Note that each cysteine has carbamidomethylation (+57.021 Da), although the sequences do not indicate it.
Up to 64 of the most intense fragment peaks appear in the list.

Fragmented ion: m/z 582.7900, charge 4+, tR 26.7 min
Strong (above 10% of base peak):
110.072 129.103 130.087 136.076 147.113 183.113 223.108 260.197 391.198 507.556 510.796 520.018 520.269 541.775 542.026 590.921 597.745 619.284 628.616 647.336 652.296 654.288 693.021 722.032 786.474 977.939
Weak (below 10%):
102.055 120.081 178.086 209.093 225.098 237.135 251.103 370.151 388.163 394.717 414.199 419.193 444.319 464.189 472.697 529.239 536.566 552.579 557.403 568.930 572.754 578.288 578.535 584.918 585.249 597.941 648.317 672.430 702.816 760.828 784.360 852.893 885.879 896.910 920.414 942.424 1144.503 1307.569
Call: YSHYNERDEIPHNDIALLK isolated at M+1
P(correct): 0.90
Lower-ranked matches: none
Modifications: none; Calculated monoisotopic mass: 2326.1342 Da; Explained intensity: 80%; Bond coverage: 13 of 18; Protein's organism: Homo sapiens; Measured neutral mass: 2327.131 Da (M+1 peak)
Ions assigned: 147.113 = y1 | 260.197 = y2 | 444.319 = y4 | 557.403 = y5 | 672.430 = y6 | 786.474 = y7 | 510.796 = y9^2 | 647.336 = y16^3 | 693.021 = y17^3 | 520.018 = y17^4 | 722.032 = y18^3 | 541.775 = y18^4 | 251.103 = b2 | 388.163 = b3 | 597.745 = b9^2 | 1307.569 = b10 | 654.288 = b10^2 | 702.816 = b11^2 | 552.579 = b13^3 | 885.879 = b14^2 | 590.921 = b14^3 | 942.424 = b15^2 | 628.616 = b15^3 | 977.939 = b16^2 | 652.296 = b16^3 | 129.103 = y1-18 | 130.087 = y1-17 | 370.151 = b3-18 | 223.108 = a2 | 578.288 = precursor-17^4 | 225.098 = internal SH | 414.199 = internal NDIA | 464.189 = internal PHND | 102.055 = imm E | 110.072 = imm H | 136.076 = imm Y | 520.269 = y17^4 isotope | 542.026 = y18^4 isotope | 578.535 = precursor-17^4 isotope

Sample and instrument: Sample origin: Homo sapiens. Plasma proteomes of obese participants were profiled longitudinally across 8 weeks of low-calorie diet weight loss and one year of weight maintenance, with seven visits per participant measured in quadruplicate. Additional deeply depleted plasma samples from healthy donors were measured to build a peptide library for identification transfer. The sample: material: blood plasma; clinical group: obesity; extract: undepleted plasma digest. Proteolytic enzyme: trypsin. For these spectra the fragmentation method was HCD.